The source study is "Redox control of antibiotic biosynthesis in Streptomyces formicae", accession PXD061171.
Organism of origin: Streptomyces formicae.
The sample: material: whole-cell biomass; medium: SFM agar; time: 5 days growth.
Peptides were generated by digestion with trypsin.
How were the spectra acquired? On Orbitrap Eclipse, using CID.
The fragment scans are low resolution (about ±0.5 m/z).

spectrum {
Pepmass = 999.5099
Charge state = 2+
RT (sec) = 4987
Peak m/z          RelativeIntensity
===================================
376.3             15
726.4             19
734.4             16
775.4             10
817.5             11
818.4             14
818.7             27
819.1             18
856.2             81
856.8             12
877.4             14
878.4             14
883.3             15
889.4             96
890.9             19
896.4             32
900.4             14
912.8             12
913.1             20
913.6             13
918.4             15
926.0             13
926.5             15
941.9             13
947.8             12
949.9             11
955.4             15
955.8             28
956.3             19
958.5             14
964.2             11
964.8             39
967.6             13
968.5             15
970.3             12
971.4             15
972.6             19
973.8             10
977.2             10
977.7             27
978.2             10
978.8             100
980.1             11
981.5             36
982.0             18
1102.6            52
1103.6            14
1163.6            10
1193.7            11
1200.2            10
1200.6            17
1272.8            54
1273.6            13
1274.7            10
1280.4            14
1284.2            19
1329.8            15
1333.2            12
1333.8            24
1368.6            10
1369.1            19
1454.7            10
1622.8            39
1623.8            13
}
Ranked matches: {"[TMTpro]-APAGPGYAIGLGGYVDSE": "70%"}
Precursor neutral mass: 1997.005 Da
Identified fragments:
- 726.4: y7
- 896.4: y9
- 1454.7: y15
- 1622.8: y17
- 376.3: b1
- 918.4: b7
- 1102.6: b9
- 1272.8: b11
- 1329.8: b12
- 878.4: y9-18
- 900.4: b7-18
- 971.4: b8-18
- 1103.6: b9+i
- 1273.6: b11+i
- 1623.8: y17+i